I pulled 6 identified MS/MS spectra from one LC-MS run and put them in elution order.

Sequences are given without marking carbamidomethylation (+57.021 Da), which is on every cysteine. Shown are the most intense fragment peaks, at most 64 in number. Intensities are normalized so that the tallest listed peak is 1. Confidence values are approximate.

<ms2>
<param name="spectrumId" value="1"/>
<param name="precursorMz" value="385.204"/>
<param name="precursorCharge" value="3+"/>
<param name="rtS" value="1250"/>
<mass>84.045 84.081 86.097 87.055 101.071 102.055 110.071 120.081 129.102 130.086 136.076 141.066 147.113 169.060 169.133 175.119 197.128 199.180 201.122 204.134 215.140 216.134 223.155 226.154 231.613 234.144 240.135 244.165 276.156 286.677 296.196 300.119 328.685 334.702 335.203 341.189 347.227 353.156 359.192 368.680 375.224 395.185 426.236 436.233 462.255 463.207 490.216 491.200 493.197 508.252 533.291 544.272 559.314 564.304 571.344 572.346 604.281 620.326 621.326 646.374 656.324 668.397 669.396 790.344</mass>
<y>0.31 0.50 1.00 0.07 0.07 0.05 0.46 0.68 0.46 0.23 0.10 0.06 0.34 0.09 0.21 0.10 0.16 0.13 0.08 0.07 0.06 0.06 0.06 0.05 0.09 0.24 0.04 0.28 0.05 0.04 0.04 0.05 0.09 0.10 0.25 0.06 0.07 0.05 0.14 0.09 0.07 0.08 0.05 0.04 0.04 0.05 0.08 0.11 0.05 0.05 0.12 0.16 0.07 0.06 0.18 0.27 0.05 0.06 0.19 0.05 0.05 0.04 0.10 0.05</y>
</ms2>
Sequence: QGGQHIADISK, probability 99%
Formula: C48H80N16O17
Order not fixed by the main ion series: Q1-H5
Fragment matches: 84.05 = Imm-Q-NH3, 84.08 = Imm-K-NH3, 86.10 = Imm-L/I, 101.07 = a1+, 110.07 = Imm-H, 129.10 = y1-H2O+, 130.09 = y1-NH3+, 147.11 = y1+, 169.06 = b2-NH3+, 216.13 = y2-H2O+, 234.14 = y2+, 347.23 = y3+, 353.16 = b4-H2O+, 395.19 = b8-H2O++, 462.26 = y4+, 490.22 = b5-H2O+, 491.20 = b5-NH3+, 533.29 = y5+, 604.28 = b6-NH3+, 646.37 = y6+, 790.34 = b8-NH3+

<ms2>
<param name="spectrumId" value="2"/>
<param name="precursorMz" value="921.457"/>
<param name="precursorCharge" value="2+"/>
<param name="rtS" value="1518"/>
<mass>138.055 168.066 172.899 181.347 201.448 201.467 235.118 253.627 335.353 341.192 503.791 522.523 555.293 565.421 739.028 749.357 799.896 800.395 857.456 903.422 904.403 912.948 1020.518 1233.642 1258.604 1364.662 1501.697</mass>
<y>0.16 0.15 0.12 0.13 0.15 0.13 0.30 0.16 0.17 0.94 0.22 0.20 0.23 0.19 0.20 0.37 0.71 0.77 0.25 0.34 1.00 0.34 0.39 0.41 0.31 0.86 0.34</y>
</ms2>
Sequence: DKPHMNVGTIGHVDHGK, probability 90%
Formula: C78H124N26O24S
Order not fixed by the main ion series: D1-K2, P3-H4, N6-V7, G8-I10, G11-H12, V13-D14, H15-K17
Fragment matches: 235.12 = int PH, 341.19 = y3+, 555.29 = y5+, 749.36 = y7+, 799.90 = y15++, 800.40 = y15++ iso1, 912.95 = p-NH3++, 1020.52 = y10+, 1233.64 = y12+, 1364.66 = y13+, 1501.70 = b14+

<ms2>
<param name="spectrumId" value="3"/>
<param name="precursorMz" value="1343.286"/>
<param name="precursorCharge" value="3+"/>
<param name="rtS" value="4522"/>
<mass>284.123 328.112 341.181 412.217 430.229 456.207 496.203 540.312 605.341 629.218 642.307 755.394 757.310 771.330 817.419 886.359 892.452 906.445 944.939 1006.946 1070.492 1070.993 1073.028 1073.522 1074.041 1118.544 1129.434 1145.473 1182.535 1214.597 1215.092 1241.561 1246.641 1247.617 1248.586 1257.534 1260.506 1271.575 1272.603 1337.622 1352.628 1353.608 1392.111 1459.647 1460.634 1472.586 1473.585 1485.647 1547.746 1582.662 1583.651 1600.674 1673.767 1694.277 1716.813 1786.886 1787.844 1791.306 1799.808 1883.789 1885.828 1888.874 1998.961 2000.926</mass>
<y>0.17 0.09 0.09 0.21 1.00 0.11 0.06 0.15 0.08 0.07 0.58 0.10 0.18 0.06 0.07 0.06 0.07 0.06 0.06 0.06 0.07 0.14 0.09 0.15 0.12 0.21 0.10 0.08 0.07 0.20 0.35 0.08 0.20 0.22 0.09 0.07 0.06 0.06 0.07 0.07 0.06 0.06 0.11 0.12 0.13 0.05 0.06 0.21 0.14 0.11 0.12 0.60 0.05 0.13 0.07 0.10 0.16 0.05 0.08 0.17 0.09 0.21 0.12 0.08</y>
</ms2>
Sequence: KPDDWDENEKIDDPADKKPEDWDKPEHIPDPDAK, probability 99%
Formula: C176H259N45O64
Order not fixed by the main ion series: K1-D3, W5-D6, N8-E9, I11-D12, P14-D16, P19-D21, W22-D23, P25-E26, P29-D30, P31-K34
Fragment matches: 284.12 = int DPA, 328.11 = int PDD, 341.18 = b3+, 412.22 = y4-H2O+, 430.23 = y4+, 456.21 = b4+, 496.20 = int PDPDA, 540.31 = int PADKK, 629.22 = int PDDWD, 642.31 = y6+, 755.39 = y7+, 757.31 = b6+, 771.33 = int PEDWDK, 886.36 = b7+, 892.45 = y8+, 944.94 = y16++, 1070.49 = b18++, 1070.99 = b18++ iso1, 1073.03 = y18++, 1073.52 = y18++ iso1, 1118.54 = y10+, 1129.43 = b9+, 1214.60 = y21++, 1215.09 = y21++ iso1, 1246.64 = y11+, 1257.53 = b10+, 1337.62 = p-NH3+++, 1353.61 = b11-NH3+, 1485.65 = b12+, 1547.75 = y13+, 1582.66 = b13-H2O+, 1583.65 = b13-NH3+, 1600.67 = b13+, 1791.31 = b30-NH3++, 1799.81 = b30++, 1883.79 = b16+, 1888.87 = y16+, 1998.96 = y17-H2O+

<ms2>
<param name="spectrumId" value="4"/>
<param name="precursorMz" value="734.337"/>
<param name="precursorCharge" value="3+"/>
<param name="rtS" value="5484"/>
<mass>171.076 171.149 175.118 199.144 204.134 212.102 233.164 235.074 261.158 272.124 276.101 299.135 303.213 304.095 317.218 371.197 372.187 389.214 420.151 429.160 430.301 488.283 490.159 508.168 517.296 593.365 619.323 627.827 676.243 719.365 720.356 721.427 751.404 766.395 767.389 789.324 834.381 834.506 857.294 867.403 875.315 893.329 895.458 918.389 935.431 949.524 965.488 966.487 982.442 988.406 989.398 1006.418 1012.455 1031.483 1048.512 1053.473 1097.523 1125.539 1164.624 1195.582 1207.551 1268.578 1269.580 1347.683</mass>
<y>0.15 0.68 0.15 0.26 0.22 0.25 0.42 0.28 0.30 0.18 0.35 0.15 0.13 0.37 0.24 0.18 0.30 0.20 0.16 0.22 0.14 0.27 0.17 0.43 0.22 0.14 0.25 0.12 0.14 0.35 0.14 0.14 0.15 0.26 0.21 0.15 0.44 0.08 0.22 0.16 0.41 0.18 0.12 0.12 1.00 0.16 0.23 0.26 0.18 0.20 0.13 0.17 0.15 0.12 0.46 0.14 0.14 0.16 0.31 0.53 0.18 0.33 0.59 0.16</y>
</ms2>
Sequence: M(ox)SASDPNSSIFLTDSDEQIK, probability 90%
Formula: C91H145N23O38S
Order not fixed by the main ion series: M1-S2, A3-D5, P6-S9, D14-D16, E17-K20
Fragment matches: 171.08 = b2-CH4SO+, 235.07 = b2+, 299.14 = int PNS, 490.16 = b5-H2O+, 508.17 = b5+, 517.30 = y4+, 834.38 = y7+, 875.32 = b9-H2O+, 893.33 = b9+, 935.43 = y8+, 988.41 = b10-H2O+, 989.40 = b10-NH3+, 1006.42 = b10+, 1031.48 = y9-NH3+, 1048.51 = y9+, 1195.58 = y10+

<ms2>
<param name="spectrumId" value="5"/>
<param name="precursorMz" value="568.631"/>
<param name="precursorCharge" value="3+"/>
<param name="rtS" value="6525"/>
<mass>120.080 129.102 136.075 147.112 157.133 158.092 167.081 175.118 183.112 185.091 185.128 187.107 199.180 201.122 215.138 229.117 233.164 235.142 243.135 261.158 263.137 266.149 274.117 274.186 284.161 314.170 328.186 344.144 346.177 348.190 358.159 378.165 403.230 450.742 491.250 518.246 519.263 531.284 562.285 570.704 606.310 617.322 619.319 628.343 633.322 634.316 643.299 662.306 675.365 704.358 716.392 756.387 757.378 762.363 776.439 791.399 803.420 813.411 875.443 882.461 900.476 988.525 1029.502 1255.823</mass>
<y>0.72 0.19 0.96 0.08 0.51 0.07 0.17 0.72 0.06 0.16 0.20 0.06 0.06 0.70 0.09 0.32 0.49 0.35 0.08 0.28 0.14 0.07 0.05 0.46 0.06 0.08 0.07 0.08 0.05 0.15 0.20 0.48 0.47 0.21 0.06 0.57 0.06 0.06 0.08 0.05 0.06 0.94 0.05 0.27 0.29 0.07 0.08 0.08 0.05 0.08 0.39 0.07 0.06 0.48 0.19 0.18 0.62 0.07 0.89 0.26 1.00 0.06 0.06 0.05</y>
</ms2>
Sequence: AIYVDLEPSVVDEVR, probability 99%
Formula: C76H122N18O26
Order not fixed by the main ion series: A1-I2, V4-D5, V11-D12
Fragment matches: 136.08 = Imm-Y, 157.13 = a2+, 158.09 = y1-NH3+, 167.08 = int PS-H2O, 175.12 = y1+, 185.09 = int PS, 185.13 = b2+, 187.11 = int SV, 201.12 = int DL-CO, 215.14 = int LE-CO, 229.12 = int DL, 235.14 = int YV-CO, 243.14 = int LE, 263.14 = int YV, 266.15 = int PSV-H2O, 274.19 = y2+, 284.16 = int PSV, 314.17 = int VVD, 328.19 = int VDL, 344.14 = int VDE, 348.19 = b3+, 358.16 = int DLE, 378.17 = int YVD, 403.23 = y3+, 450.74 = y8++, 491.25 = int IYVD, 562.29 = b5+, 617.32 = y5+, 675.37 = b6+, 716.39 = y6+, 803.42 = y7+, 882.46 = y8-H2O+, 900.48 = y8+

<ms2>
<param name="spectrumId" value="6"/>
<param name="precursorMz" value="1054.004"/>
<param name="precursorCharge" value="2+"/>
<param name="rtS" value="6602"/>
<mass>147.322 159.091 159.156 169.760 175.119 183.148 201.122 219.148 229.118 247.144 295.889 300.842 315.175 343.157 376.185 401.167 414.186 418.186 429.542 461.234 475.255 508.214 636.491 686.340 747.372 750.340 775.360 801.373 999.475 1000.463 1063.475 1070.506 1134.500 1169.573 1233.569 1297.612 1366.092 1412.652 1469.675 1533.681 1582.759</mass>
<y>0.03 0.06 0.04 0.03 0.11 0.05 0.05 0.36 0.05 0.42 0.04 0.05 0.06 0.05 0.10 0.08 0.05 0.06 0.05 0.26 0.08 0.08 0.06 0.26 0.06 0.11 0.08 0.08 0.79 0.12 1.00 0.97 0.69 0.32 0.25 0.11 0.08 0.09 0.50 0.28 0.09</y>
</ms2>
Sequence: FVVDLGDQVAPTDIEEGM(ox)R, probability 99%
Formula: C90H143N23O33S
Order not fixed by the main ion series: F1-V2, V3-D4, G6-Q8, P11-D13, I14-E15, E16-M18
Fragment matches: 175.12 = y1+, 201.12 = int DL-CO, 219.15 = a2+, 229.12 = int DL, 247.14 = b2+, 315.18 = y3-CH4SO+, 343.16 = int DQV, 401.17 = int DLGD, 461.23 = b4+, 508.21 = y4+, 686.34 = y6-CH4SO+, 750.34 = y6+, 801.37 = y7-CH4SO+, 1063.48 = y9+, 1070.51 = y10-CH4SO+, 1134.50 = y10+, 1169.57 = y11-CH4SO+, 1233.57 = y11+, 1412.65 = y13-CH4SO+, 1469.68 = y14-CH4SO+, 1533.68 = y14+, 1582.76 = b15-NH3+

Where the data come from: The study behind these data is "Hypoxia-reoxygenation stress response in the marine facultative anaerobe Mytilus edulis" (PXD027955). Organism of origin: Mytilus edulis. Sample conditions: material: digestive gland mitochondria; extract: phosphoprotein enrichment; treatment: hypoxia-reoxygenation (10 min anoxia, 15 min reoxygenation). Proteins were proteolysed with trypsin. Instrument used: Q Exactive.